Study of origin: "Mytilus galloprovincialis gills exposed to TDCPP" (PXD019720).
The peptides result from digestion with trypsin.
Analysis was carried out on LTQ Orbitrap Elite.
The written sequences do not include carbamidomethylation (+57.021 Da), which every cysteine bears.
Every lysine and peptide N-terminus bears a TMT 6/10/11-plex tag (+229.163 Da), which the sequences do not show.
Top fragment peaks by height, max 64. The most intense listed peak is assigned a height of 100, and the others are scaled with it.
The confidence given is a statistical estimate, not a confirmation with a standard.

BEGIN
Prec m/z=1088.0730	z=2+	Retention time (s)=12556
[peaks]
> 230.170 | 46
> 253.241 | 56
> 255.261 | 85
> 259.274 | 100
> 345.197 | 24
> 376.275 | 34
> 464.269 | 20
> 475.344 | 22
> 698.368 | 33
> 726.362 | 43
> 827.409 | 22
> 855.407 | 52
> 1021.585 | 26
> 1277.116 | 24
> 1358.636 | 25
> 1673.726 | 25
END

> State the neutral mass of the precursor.
2174.131 Da, the result of (m/z minus 1.00728) times 2.

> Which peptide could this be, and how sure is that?
DFSFELGEFGLNDVK
Confidence: 0.99
Could also be: none found

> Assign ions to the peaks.
intact tag (230.170), b1 (345.197), y1 (376.275), a2 (464.269), y2 (475.344), a4 (698.368), b4 (726.362), a5 (827.409), b5 (855.407), y7 (1021.585), b10 (1358.636)